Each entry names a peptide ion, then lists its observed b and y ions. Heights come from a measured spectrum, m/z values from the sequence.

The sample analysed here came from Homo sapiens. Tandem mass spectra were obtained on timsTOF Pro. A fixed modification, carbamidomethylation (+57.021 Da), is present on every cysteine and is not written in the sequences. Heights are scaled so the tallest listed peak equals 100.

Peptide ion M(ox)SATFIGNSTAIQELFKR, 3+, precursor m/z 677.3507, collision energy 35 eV
235.075[84] <b2+> | 306.112[59] <b3+> | 450.282[69] <y3+> | 502.798[99] <y8++>
554.228[99] <b5+> | 563.366[58] <y4+> | 653.859[70] <y11++> | 682.370[84] <y12++>
692.409[50] <y5+> | 738.912[66] <y13++> | 812.446[100] <y14++> | 820.468[41] <y6+>
838.376[7] <b8+> | 862.970[98] <y15++> | 933.552[57] <y7+> | 1004.589[50] <y8+>
1192.668[40] <y10+> | 1363.733[55] <y12+>

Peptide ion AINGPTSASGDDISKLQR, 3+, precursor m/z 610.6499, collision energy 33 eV
299.171[50] <b3+> | 416.262[50] <y3+> | 595.312[100] <y11++> | 631.389[55] <y5+>
638.828[88] <y12++> | 689.352[69] <y13++> | 712.362[30] <b8+> | 737.878[93] <y14++>
766.389[53] <y15++> | 823.411[47] <y16++> | 1031.548[40] <y9+> | 1118.580[14] <y10+>
1189.617[55] <y11+>

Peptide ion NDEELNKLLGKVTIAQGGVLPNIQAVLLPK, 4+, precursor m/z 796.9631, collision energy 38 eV
244.166[46] <y2+> | 357.250[21] <y3+> | 359.120[19] <b3+> | 470.334[39] <y4+>
488.162[14] <b4+> | 546.842[100] <y10++> | 569.402[22] <y5+> | 601.246[32] <b5+>
603.384[24] <y11++> | 640.439[39] <y6+> | 677.372[43] <b12++> | 681.429[10] <y13++>
715.289[19] <b6+> | 768.498[47] <y7+> | 819.957[21] <b15++> | 843.384[20] <b7+>
881.582[42] <y8+> | 883.986[30] <b16++> | 941.007[43] <b18++> | 956.468[30] <b8+>
990.542[35] <b19++> | 995.625[38] <y9+> | 1047.084[8] <b20++> | 1069.552[14] <b9+>
1092.678[28] <y10+> | 1126.574[13] <b10+> | 1152.632[15] <b22++> | 1205.762[13] <y11+>
1209.174[9] <b23++>

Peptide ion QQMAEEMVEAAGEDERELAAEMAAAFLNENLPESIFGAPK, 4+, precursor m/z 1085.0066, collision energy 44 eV
244.166[10] <y2+> | 257.124[25] <b2+> | 315.203[17] <y3+> | 372.224[33] <y4+>
388.165[24] <b3+> | 459.202[48] <b4+> | 473.256[38] <y9++> | 519.293[41] <y5+>
529.798[32] <y10++> | 588.245[13] <b5+> | 632.377[22] <y6+> | 708.362[20] <y13++>
717.287[13] <b6+> | 719.409[24] <y7+> | 764.904[27] <y14++> | 838.438[39] <y15++>
848.328[14] <b7+> | 848.451[11] <y8+> | 873.957[20] <y16++> | 902.877[10] <b16++>
945.504[100] <y9+> | 947.396[12] <b8+> | 967.399[12] <b17++> | 1023.941[40] <b18++>
1058.588[25] <y10+> | 1059.459[41] <b19++> | 1076.439[25] <b9+> | 1094.978[10] <b20++>
1147.476[11] <b10+> | 1159.499[23] <b21++> | 1172.631[19] <y11+> | 1218.513[12] <b11+>
1225.019[15] <b22++> | 1260.538[32] <b23++> | 1275.534[12] <b12+> | 1296.057[17] <b24++>
1301.674[14] <y12+> | 1331.575[16] <b25++> | 1404.577[3] <b13+> | 1405.109[20] <b26++>
1415.717[28] <y13+> | 1528.801[13] <y14+> | 1583.194[25] <b29++> | 1675.869[8] <y15+>

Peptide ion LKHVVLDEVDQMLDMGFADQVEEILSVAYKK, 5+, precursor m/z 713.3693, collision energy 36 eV
379.245[14] <b3+> | 438.271[50] <y3+> | 509.308[48] <y4+> | 517.306[50] <b9++>
574.819[57] <b10++> | 638.848[56] <b11++> | 690.466[42] <b6+> | 695.409[22] <y6+>
704.369[48] <b12++> | 761.412[35] <y13++> | 796.930[76] <y14++> | 805.493[4] <b7+>
808.493[25] <y7+> | 818.424[100] <b14++> | 1022.009[46] <y18++> | 1078.551[42] <y19++>
1179.662[9] <y10+>

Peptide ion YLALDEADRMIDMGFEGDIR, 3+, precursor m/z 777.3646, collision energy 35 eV
277.155[100] <b2+> | 288.203[51] <y2+> | 348.192[46] <b3+> | 460.251[77] <y4+>
524.259[84] <b9++> | 576.303[66] <b5+> | 589.294[64] <y5+> | 776.383[24] <b7+>
777.856[45] <y13++> | 793.384[47] <y7+> | 813.374[47] <y14++> | 877.895[82] <y15++>
924.424[60] <y8+> | 935.409[85] <y16++> | 935.921[50] <b16++> | 991.951[47] <y17++>
1027.469[84] <y18++> | 1039.451[14] <y9+> | 1084.012[82] <y19++> | 1439.677[7] <y12+>

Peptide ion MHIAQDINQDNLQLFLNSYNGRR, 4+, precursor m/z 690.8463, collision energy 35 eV
269.107[73] <b2+> | 382.191[40] <b3+> | 453.228[46] <b4+> | 581.286[32] <b5+>
620.333[66] <y10++> | 696.313[90] <b6+> | 697.330[50] <b12++> | 797.926[100] <y13++>
809.397[71] <b7+> | 855.440[52] <y14++> | 866.423[53] <y7+> | 919.469[39] <y15++>
976.490[70] <y16++> | 1051.499[15] <b9+>

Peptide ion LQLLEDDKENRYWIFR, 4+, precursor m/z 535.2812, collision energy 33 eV
242.150[27] <b2+> | 322.187[51] <y2+> | 527.783[100] <y7++> | 592.304[87] <y8++>
621.351[53] <y4+> | 656.352[73] <y9++> | 713.865[55] <y10++> | 771.378[49] <y11++>
784.414[27] <y5+> | 835.900[60] <y12++> | 892.442[43] <y13++> | 1183.601[37] <y8+>

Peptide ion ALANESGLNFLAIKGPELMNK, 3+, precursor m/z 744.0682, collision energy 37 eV
261.156[49] <y2+> | 370.208[95] <b4+> | 458.750[63] <y8++> | 499.251[46] <b5+>
550.810[45] <y10++> | 586.283[63] <b6+> | 607.352[35] <y11++> | 634.323[27] <y5+>
643.305[52] <b7+> | 731.376[42] <y6+> | 737.908[46] <y13++> | 788.397[65] <y7+>
794.450[49] <y14++> | 822.961[7] <y15++> | 866.477[43] <y16++> | 870.432[42] <b9+>
916.492[34] <y8+> | 930.998[100] <y17++> | 988.019[56] <y18++> | 1023.538[49] <y19++>
1029.576[14] <y9+> | 1100.613[41] <y10+> | 1130.584[18] <b11+> | 1213.697[52] <y11+>

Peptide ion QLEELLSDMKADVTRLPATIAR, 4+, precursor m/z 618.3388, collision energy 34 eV
359.240[30] <y3+> | 371.193[22] <b3+> | 499.809[37] <y9++> | 500.235[32] <b4+>
549.343[8] <y10++> | 628.378[19] <y6+> | 642.375[100] <y12++> | 706.423[36] <y13++>
741.462[30] <y7+> | 771.943[14] <y14++> | 829.456[100] <y15++> | 872.972[42] <y16++>
921.985[4] <b16++> | 929.514[4] <y17++> | 986.056[28] <y18++>

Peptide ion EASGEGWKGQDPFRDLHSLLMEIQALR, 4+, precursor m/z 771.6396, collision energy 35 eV
487.299[44] <y4+> | 543.821[76] <y9++> | 600.383[69] <y5+> | 729.425[42] <y6+>
830.871[82] <b15++> | 860.466[50] <y7+> | 973.550[100] <y8+> | 999.459[71] <b18++>
1086.634[42] <y9+> | 1389.607[8] <b13+>

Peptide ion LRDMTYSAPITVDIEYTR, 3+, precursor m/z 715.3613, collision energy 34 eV
434.205[27] <b7++> | 518.250[33] <b9++> | 568.273[4] <y4+> | 574.792[65] <b10++>
603.822[44] <y10++> | 617.308[34] <b5+> | 625.316[55] <b11++> | 674.850[24] <b12++>
681.357[21] <y5+> | 788.906[27] <b14++> | 796.384[45] <y6+> | 867.403[45] <b7+>
895.452[27] <y7+> | 938.440[100] <b8+> | 996.500[19] <y8+> | 1109.584[17] <y9+>
1148.577[11] <b10+> | 1206.636[19] <y10+>